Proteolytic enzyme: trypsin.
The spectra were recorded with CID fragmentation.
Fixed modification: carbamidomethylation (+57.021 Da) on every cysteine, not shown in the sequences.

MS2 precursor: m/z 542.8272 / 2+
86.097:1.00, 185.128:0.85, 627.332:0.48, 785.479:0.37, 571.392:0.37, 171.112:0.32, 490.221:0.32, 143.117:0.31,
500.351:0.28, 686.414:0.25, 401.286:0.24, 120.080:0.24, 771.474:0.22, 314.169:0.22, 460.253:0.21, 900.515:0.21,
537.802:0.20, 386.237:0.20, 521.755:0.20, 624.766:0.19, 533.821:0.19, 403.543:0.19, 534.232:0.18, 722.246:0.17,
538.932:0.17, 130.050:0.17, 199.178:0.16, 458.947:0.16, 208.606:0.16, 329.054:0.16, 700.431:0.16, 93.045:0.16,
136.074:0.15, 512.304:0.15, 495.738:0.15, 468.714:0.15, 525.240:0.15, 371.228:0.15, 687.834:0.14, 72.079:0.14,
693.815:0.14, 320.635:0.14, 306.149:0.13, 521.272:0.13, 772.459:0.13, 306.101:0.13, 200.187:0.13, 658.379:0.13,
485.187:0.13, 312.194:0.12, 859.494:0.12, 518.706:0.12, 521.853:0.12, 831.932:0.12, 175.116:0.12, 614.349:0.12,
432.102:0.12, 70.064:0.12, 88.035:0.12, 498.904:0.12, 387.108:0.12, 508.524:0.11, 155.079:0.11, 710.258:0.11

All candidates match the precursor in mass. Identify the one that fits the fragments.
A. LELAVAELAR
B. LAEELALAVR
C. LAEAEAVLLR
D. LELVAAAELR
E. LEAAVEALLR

C

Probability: 0.99
Matched peaks:
- 175.116: y1
- 401.286: y3
- 500.351: y4
- 571.392: y5
- 700.431: y6
- 771.474: y7
- 386.237: y7 2+
- 900.515: y8
- 185.128: b2
- 314.169: b3
- 533.821: parent-H2O 2+
- 72.079: immonium V
- 86.097: immonium L/I